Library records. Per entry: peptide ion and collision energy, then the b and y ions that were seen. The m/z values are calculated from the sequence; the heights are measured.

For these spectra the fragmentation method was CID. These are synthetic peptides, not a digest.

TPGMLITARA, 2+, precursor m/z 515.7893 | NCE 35
199.108[11.6%] = b2
246.156[4.7%] = y2
256.129[16.3%] = b3
317.193[9.3%] = y3
387.170[23.3%] = b4
388.228[4.7%] = y7^2
416.739[4.7%] = y8^2
418.241[58.2%] = y4
465.265[76.8%] = y9^2
471.265[27.9%] = b9^2
500.254[23.3%] = b5
531.325[79.1%] = y5
613.338[11.6%] = b6
644.409[100.0%] = y6
714.385[4.7%] = b7
775.449[18.6%] = y7
785.423[4.7%] = b8
832.471[51.2%] = y8
929.524[2.3%] = y9

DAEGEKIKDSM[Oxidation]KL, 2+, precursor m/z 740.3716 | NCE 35
260.197[7.1%] = y2
489.786[7.1%] = y8^2
494.264[32.2%] = y4
502.178[14.3%] = b5
582.818[42.8%] = y10^2
609.291[50.0%] = y5
610.777[3.6%] = b11^2
630.273[7.1%] = b6
647.340[21.4%] = y11^2
674.824[100.0%] = b12^2
682.858[85.7%] = y12^2
743.357[7.1%] = b7
850.470[10.7%] = y7
871.452[17.9%] = b8
978.565[14.3%] = y8
986.479[42.8%] = b9
1164.629[3.6%] = y10
1220.546[7.1%] = b11

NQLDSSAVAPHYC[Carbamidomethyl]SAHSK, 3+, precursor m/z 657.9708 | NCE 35
243.109[8.0%] = b2
356.193[6.0%] = b3
471.220[2.0%] = b4
495.217[3.0%] = y8^2
543.743[7.0%] = y9^2
579.261[15.0%] = y10^2
628.796[9.0%] = y11^2
642.304[2.0%] = b12^2
664.314[3.0%] = y12^2
707.830[9.0%] = y13^2
751.346[17.0%] = y14^2
801.354[1.0%] = b15^2
808.860[51.0%] = y15^2
815.389[1.0%] = b8
865.402[100.0%] = y16^2
1086.479[2.0%] = y9